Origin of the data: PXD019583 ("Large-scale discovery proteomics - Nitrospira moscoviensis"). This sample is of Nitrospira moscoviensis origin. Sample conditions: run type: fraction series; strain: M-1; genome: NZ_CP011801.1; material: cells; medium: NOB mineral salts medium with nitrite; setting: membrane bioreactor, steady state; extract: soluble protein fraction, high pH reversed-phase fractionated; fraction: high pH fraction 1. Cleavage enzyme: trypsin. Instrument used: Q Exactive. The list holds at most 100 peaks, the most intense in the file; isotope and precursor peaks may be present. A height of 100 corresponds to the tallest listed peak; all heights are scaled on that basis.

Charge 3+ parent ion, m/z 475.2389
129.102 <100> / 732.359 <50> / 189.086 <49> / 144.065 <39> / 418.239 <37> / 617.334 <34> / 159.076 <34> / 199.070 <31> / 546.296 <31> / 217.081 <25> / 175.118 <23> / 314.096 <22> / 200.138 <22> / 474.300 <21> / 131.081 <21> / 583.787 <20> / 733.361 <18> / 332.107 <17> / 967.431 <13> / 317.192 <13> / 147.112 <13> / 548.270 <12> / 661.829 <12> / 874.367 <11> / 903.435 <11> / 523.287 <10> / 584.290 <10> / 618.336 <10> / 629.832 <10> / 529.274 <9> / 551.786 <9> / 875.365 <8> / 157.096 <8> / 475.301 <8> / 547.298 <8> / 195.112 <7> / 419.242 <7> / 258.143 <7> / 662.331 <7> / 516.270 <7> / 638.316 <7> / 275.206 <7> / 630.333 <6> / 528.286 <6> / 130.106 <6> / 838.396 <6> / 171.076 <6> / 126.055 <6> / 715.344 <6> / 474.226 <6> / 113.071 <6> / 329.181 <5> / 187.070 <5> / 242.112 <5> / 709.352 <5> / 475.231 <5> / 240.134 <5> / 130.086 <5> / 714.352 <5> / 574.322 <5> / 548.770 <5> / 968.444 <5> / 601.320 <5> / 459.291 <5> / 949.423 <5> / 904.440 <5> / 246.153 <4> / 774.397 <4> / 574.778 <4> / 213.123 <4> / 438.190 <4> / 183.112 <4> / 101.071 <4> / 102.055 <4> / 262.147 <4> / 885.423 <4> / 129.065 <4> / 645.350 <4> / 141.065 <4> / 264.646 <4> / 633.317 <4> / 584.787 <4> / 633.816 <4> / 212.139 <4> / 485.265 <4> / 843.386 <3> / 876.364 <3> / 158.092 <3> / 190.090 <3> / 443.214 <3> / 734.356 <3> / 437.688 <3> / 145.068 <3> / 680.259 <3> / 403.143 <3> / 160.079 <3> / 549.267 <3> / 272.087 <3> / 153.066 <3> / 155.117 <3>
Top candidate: TGVAKEEADTM(+15.99)KK (prob. 99%)
Modified residues: oxidation on M11
Cleavages seen: 11 of 12
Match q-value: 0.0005
Measured neutral mass: 1422.695 Da
Order not fixed by the main ion series: T10-M11
Ions assigned: 147.11 y1, 275.21 y2, 523.29 y4, 262.15 y4²⁺, 638.32 y5, 709.35 y6, 838.40 y7, 967.43 y8, 548.27 y9²⁺, 583.79 y10²⁺, 633.32 y11²⁺, 661.83 y12²⁺, 159.08 b2, 258.14 b3, 329.18 b4, 129.10 y1-H2O, 130.09 y1-NH3, 459.29 y4-CH4SO, 645.35 y6-CH4SO, 774.40 y7-CH4SO, 903.44 y8-CH4SO, 949.42 y8-H2O, 516.27 y9-CH4SO²⁺, 551.79 y10-CH4SO²⁺, 574.78 y10-H2O²⁺, 601.32 y11-CH4SO²⁺, 629.83 y12-CH4SO²⁺, 141.07 b2-H2O, 240.13 b3-H2O, 131.08 a2, 102.06 Imm-E, 130.11 y1-H2O iso1, 160.08 b2 iso1, 548.77 y9²⁺ iso1, 549.27 y9²⁺ iso2, 584.29 y10²⁺ iso1, 584.79 y10²⁺ iso2, 630.33 y12-CH4SO²⁺ iso1, 633.82 y11²⁺ iso1, 662.33 y12²⁺ iso1, 904.44 y8-CH4SO iso1
Likely co-fragmented peptide: DTDAQTAAR (2+), giving 175.12 y1, 217.08 b2, 246.15 y2, 317.19 y3, 332.11 b3, 403.14 b4, 418.24 y4, 546.30 y5, 617.33 y6, 732.36 y7